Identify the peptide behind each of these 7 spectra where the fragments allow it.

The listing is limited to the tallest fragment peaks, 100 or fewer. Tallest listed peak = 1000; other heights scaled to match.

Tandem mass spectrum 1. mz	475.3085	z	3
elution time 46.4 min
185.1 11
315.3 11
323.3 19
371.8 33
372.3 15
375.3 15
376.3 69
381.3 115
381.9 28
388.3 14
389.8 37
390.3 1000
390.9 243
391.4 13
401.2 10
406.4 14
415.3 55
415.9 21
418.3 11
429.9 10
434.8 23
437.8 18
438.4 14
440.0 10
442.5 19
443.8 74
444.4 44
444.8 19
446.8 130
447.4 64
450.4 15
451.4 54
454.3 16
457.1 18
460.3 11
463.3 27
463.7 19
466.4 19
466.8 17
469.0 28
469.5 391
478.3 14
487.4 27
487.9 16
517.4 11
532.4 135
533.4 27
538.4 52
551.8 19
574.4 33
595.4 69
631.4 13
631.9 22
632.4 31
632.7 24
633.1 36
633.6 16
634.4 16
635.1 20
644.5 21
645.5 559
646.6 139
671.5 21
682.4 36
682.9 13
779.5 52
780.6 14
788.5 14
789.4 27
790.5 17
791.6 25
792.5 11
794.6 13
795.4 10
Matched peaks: 371.8 is b4^2; 381.3 is y5-H2O^2; 390.3 is y5^2; 415.3 is b5^2; 443.8 is b6^2; 446.8 is y6^2; 451.4 is y1; 469.5 is p-H2O^3; 487.4 is b7^2; 532.4 is b2; 533.4 is b2 13C; 538.4 is y2; 595.4 is y3; 645.5 is b3; 646.6 is b3 13C; 682.4 is y4; 779.5 is y5; 780.6 is y5 13C
Candidate: VK[+304.2071]LPSGSK[+304.2071] - confident

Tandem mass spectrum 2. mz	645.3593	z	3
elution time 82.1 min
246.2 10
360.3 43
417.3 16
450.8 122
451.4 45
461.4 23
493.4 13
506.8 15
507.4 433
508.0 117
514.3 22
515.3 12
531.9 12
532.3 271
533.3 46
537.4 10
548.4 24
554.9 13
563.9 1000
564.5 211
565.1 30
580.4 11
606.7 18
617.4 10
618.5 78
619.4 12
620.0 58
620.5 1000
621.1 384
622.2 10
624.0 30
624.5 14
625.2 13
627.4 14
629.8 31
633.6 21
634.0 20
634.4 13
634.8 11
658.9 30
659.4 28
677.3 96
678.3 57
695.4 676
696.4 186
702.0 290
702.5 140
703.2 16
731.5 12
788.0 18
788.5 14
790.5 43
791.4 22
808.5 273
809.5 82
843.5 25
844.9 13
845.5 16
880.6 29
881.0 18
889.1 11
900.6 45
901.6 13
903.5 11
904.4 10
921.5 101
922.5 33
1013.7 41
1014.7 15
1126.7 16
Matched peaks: 360.3 is y3; 450.8 is b6^2; 507.4 is b7^2; 514.3 is y5-H2O; 532.3 is y5; 533.3 is y5 13C; 563.9 is b8^2; 618.5 is b3; 619.4 is b3 13C; 620.5 is b9^2; 658.9 is y12^2; 677.3 is y6-H2O; 695.4 is y6; 696.4 is y6 13C; 702.0 is b10^2; 808.5 is y7; 809.5 is y7 13C; 843.5 is b5; 880.6 is b14^2; 900.6 is b6; 901.6 is b6 13C; 921.5 is y8; 922.5 is y8 13C; 1013.7 is b7; 1014.7 is b7 13C; 1126.7 is b8
Candidate: [+304.2071]-ALEPQGLLLYN[+0.9840]GNAR - confident

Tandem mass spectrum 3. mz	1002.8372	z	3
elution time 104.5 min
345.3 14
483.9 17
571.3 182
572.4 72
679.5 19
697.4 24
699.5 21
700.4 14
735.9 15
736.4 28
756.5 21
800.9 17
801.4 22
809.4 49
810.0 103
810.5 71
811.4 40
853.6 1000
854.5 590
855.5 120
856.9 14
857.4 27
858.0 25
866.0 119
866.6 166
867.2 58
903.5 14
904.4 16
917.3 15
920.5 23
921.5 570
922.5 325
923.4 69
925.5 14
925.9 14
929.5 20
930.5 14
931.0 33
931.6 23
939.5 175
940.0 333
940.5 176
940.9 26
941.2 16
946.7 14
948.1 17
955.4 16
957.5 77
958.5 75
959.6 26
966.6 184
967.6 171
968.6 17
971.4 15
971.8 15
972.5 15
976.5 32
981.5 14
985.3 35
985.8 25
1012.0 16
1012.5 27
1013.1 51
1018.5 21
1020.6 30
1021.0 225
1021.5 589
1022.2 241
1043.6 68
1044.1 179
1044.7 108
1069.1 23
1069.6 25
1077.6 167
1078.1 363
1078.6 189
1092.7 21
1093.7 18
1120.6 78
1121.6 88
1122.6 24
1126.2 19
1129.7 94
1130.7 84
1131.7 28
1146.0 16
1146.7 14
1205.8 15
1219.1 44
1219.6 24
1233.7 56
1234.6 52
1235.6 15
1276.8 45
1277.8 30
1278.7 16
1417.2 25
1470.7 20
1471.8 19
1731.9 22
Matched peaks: 571.3 is y5; 572.4 is y5 13C; 699.5 is y6; 756.5 is y7; 809.4 is b12^2; 853.6 is y8; 854.5 is y8 13C; 866.0 is b13^2; 921.5 is b6; 922.5 is b6 13C; 939.5 is b14^2; 966.6 is y9; 1018.5 is b7; 1021.0 is b15^2; 1043.6 is y18^2; 1077.6 is b16^2; 1129.7 is y10; 1130.7 is y10 13C; 1276.8 is y11; 1277.8 is y11 13C
Candidate: [+304.2071]-C[+57.0215]LGN[+0.9840]GNPPPEEFLFYLPGQPEGIR - leaning or [+304.2071]-C[+57.0215]LGNGN[+0.9840]PPPEEFLFYLPGQPEGIR - doubtful
Same sequence; the site is what is uncertain.

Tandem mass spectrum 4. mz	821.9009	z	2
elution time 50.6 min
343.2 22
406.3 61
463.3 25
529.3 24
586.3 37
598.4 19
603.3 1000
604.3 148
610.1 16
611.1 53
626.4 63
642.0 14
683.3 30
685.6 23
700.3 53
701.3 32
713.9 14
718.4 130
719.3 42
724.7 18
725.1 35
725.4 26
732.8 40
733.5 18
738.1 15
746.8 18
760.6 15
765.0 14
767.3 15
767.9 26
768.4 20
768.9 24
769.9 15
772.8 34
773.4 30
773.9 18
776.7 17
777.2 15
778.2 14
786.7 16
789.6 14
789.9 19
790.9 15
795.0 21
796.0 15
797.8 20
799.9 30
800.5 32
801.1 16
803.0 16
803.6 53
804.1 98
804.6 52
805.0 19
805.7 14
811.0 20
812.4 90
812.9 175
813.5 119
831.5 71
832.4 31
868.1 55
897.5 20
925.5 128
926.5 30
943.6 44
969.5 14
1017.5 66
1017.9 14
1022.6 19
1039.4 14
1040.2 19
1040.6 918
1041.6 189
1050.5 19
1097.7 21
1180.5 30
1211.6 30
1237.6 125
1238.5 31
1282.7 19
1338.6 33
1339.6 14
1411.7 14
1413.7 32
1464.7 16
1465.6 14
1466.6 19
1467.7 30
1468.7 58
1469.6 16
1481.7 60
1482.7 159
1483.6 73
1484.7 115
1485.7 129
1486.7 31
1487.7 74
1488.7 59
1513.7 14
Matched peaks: 343.2 is y3-H2O; 406.3 is b1; 463.3 is b2; 529.3 is y5-NH3; 586.3 is y6-NH3; 603.3 is y6; 604.3 is y6 13C; 626.4 is b3; 683.3 is b4; 700.3 is y7-H2O; 718.4 is y7; 719.3 is y7 13C; 812.4 is b5; 812.9 is p-H2O^2; 831.5 is y8; 832.4 is y8 13C; 897.5 is a6; 925.5 is b6; 926.5 is b6 13C; 1017.5 is y10; 1040.6 is b7; 1041.6 is b7 13C; 1097.7 is b8; 1180.5 is y11; 1211.6 is b9; 1237.6 is y12; 1238.5 is y12 13C; 1468.7 is b12; 1469.6 is b12 13C
Candidate: [+304.2071]-TGYGELN[+0.9840]GNAGER - confident

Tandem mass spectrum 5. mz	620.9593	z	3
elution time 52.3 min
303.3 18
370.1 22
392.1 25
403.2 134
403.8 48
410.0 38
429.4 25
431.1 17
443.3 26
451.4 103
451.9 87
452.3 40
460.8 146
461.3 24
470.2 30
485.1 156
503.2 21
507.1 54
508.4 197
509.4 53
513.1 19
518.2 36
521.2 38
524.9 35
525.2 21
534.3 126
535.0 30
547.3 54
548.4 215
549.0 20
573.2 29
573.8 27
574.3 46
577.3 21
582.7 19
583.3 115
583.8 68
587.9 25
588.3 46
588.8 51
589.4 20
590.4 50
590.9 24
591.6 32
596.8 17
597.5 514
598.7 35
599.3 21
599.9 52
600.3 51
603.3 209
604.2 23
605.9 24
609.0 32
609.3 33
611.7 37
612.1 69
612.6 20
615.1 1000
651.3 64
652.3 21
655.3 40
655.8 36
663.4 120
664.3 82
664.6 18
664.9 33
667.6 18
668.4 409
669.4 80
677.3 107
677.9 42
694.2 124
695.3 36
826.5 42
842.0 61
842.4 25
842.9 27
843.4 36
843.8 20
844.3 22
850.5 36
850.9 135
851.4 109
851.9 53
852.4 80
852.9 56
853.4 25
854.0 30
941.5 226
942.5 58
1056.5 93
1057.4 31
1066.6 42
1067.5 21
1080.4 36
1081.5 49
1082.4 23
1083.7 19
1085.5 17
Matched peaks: 403.2 is y4^2; 451.4 is y1; 460.8 is y5^2; 508.4 is y2; 509.4 is y2 13C; 534.3 is b3; 597.5 is b8^2; 599.9 is y7^2; 615.1 is p-H2O^3; 663.4 is b4; 668.4 is y3; 669.4 is y3 13C; 677.3 is b9^2; 826.5 is b5; 941.5 is b6; 942.5 is b6 13C; 1056.5 is b7; 1057.4 is b7 13C
Candidate: [+304.2071]-GGDEYDN[+0.9840]HC[+57.0215]GK[+304.2071] - confident

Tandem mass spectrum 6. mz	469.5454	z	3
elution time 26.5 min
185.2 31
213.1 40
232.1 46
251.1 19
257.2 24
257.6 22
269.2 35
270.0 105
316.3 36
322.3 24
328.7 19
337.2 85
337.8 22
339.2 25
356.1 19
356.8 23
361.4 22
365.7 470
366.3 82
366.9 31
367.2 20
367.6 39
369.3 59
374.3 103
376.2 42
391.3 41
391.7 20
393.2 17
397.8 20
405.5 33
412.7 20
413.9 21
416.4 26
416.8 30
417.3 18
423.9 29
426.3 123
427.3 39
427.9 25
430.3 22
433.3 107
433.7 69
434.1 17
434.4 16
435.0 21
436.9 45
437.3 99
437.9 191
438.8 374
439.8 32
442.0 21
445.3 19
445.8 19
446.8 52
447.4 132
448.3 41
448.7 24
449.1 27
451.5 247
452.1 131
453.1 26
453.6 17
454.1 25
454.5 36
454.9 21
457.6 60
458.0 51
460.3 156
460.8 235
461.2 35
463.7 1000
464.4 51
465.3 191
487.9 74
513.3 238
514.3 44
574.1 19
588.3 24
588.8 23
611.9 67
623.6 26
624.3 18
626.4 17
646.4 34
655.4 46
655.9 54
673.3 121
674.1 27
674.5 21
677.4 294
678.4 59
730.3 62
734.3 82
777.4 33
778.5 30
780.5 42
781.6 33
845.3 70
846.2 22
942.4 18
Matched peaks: 232.1 is y2; 257.2 is y5^2; 337.2 is y6^2; 365.7 is y7^2; 369.3 is y3; 426.3 is y4; 427.3 is y4 13C; 437.3 is a1; 438.8 is b5-H2O^2; 463.7 is p-H2O^3; 465.3 is b1; 513.3 is y5; 514.3 is y5 13C; 588.3 is b8^2; 673.3 is y6; 674.1 is y6 13C; 677.4 is b3; 678.4 is b3 13C; 730.3 is y7; 734.3 is b4; 845.3 is y8; 846.2 is y8 13C; 942.4 is y9
Candidate: [+304.2071]-C[+57.0215]PN[+0.9840]GC[+57.0215]SGHGR - confident

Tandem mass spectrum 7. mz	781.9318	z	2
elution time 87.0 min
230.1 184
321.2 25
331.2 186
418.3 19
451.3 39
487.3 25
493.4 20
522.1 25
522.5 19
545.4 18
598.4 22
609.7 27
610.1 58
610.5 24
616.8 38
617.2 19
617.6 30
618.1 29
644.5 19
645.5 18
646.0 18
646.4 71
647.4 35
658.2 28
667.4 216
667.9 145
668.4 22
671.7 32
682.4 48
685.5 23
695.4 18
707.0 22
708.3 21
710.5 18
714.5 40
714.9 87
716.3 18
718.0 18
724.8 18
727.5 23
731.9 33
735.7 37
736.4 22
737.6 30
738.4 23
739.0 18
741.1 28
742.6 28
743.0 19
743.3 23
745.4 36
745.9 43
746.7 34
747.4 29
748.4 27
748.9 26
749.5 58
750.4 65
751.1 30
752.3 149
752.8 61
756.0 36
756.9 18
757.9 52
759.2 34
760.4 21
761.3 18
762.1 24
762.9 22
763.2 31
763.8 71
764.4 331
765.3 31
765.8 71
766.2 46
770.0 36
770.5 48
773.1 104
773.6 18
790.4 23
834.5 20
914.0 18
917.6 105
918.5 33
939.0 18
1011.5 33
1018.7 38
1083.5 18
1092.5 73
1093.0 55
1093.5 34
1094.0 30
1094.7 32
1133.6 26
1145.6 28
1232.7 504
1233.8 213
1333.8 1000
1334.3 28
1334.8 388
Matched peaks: 230.1 is y2; 331.2 is y3; 418.3 is b1; 646.4 is y6; 647.4 is y6 13C; 745.4 is y7; 773.1 is p-H2O^2; 917.6 is b6; 918.5 is b6 13C; 1018.7 is b7; 1133.6 is b8; 1145.6 is y11; 1232.7 is b9; 1233.8 is b9 13C; 1333.8 is b10
Candidate: [+304.2071]-LGELTVTDVTPN - confident

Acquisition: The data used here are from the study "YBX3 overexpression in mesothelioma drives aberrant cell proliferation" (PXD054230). The sample was prepared from Homo sapiens. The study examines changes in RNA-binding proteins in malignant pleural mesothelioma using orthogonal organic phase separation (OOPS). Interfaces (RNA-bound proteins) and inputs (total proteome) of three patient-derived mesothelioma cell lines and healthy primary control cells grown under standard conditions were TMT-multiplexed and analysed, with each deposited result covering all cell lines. OOPS (AGPC phase partition) interfaces and inputs solubilised in RapiGest, reduced, alkylated, trypsin digested, TMTpro labelled, high-pH reverse-phase fractionated; nano-LC C18 on Orbitrap Eclipse, DDA with TMT MS2/MS3. Experimental condition: material: cultured cells; extract: OOPS interface (RNA-bound proteins); mixed conditions: mesothelioma patient-derived cell lines 7T, 8T, 13T and healthy primary control cells. The protein sample was treated with trypsin for digestion. Peptide fragmentation: CID. Fragments were measured at unit resolution, so match them within 0.5 m/z.